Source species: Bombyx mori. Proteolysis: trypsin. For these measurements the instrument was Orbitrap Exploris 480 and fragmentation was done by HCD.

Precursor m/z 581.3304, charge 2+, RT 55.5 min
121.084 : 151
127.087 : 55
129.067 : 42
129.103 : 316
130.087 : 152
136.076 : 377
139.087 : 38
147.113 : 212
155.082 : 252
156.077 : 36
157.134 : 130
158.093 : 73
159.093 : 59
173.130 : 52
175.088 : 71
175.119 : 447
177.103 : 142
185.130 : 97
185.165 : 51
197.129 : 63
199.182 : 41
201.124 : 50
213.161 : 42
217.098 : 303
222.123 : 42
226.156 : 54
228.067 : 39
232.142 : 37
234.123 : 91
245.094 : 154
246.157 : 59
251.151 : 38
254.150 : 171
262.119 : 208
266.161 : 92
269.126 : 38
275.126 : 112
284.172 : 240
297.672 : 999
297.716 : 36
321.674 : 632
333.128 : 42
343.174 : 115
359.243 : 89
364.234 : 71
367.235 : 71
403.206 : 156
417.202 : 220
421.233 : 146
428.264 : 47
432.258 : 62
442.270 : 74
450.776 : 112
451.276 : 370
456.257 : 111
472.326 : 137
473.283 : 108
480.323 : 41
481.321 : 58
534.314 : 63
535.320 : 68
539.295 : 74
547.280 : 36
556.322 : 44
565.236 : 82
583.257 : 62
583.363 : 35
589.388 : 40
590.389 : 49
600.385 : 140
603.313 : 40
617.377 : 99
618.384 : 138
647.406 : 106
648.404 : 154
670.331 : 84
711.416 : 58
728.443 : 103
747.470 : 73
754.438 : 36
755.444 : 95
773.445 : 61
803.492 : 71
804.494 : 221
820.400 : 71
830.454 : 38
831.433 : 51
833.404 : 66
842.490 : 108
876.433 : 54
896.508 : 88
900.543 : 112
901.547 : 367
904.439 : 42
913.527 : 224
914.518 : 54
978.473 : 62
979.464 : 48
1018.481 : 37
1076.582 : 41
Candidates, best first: {"FNPGVLLHHK": 0.90}
Mods: none
Error: +0.7 ppm
Bond coverage: 7 of 9
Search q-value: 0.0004
Peak identities:
129.103,y1-H2O+
130.087,y1-NH3+
147.113,y1+
234.123,a2+
245.094,b2-NH3+
262.119,b2+
266.161,y2-H2O+
284.172,y2+
421.233,y3+
442.270,y8-NH3++
450.776,y8++
534.314,y4+
647.406,y5+
803.492,y7+
900.543,y8+